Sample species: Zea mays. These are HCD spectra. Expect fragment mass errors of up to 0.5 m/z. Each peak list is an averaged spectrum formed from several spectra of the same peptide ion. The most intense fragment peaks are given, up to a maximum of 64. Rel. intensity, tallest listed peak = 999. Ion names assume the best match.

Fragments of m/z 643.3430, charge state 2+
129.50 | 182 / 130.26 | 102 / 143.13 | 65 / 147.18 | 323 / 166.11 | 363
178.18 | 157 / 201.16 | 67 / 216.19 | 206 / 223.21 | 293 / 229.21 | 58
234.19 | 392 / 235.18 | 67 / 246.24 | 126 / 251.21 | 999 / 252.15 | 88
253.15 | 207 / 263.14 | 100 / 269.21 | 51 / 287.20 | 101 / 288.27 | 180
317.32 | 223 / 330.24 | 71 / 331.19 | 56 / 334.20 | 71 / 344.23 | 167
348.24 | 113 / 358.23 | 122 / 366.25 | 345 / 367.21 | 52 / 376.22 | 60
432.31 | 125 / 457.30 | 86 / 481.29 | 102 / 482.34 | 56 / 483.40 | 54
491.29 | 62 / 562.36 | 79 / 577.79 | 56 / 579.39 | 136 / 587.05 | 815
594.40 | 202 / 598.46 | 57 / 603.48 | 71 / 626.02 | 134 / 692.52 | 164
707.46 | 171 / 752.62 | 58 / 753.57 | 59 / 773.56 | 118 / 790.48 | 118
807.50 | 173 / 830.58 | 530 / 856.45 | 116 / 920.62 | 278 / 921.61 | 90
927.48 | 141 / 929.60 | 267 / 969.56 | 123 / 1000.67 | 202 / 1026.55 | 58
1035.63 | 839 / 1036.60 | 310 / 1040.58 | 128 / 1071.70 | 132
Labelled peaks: y1 +K (147.18), y2 +V (246.24), y3 +A (317.32), y4 +D (432.31), y5 +F (579.39), y6 +I (692.52), y7 +D (807.50), y8 +L (920.62), y9 +D (1035.63), y10^2+ +H (587.05), b2 +LH (251.21), b3 +D (366.25), b5 +LD (594.40), b6 +I (707.46), b8 +FD (969.56), b9 +A (1040.58), y2-17 (229.21), y5-17 (562.36), y7-17 (790.48), b3-18 (348.24), a2 (223.21), b3 13C (367.21), y8 13C (921.61), y9 13C (1036.60)
Potential peptides: {"LHDLDIFDAVK": 0.99}
Chemical formula: C59H92N14O18 | Calculated mass: 1284.6714 Da | Share of listed intensity explained: 55%